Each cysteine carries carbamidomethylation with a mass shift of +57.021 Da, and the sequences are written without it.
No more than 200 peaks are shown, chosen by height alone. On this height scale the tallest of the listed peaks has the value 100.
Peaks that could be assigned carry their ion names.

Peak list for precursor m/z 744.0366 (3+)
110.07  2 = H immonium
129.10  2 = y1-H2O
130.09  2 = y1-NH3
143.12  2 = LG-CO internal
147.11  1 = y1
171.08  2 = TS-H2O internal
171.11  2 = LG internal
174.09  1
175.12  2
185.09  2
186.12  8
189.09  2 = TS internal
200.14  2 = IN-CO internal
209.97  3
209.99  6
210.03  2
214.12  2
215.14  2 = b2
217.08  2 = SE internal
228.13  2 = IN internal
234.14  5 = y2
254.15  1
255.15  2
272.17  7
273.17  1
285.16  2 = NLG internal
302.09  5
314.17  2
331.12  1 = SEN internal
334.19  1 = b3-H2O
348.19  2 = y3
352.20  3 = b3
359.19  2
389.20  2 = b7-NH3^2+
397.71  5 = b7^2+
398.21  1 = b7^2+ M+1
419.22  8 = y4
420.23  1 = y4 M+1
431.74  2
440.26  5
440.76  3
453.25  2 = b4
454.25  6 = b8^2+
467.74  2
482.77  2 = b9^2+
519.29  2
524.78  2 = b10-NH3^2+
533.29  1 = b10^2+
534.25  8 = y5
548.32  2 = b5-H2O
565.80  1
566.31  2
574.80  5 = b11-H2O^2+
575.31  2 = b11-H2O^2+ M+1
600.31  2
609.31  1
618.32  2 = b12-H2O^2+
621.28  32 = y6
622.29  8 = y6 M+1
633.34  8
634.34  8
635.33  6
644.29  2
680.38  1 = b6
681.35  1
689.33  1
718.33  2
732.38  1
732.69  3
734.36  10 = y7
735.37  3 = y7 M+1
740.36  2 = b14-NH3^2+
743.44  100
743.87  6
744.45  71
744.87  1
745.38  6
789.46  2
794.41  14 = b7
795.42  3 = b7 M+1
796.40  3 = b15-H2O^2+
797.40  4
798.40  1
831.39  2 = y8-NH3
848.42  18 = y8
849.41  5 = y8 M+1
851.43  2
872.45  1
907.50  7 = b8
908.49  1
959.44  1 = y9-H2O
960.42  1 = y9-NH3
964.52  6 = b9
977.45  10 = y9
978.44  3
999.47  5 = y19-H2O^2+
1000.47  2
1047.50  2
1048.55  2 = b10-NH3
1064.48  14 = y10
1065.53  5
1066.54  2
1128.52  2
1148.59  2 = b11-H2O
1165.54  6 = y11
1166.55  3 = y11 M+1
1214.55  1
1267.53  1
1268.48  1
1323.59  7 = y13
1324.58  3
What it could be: {"LTHTINNLGTTSENLSDANSK": "99%"}
Elemental formula: C91H152N28O37; Calculated monoisotopic mass: 2229.0873 Da; Precursor error: +0.3 ppm; Cleavages seen: 18 of 20; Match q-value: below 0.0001

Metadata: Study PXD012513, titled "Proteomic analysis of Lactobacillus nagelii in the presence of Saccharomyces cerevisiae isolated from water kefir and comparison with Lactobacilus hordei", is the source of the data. Proteins were digested with trypsin. Which instrument and fragmentation? Q Exactive HF and HCD.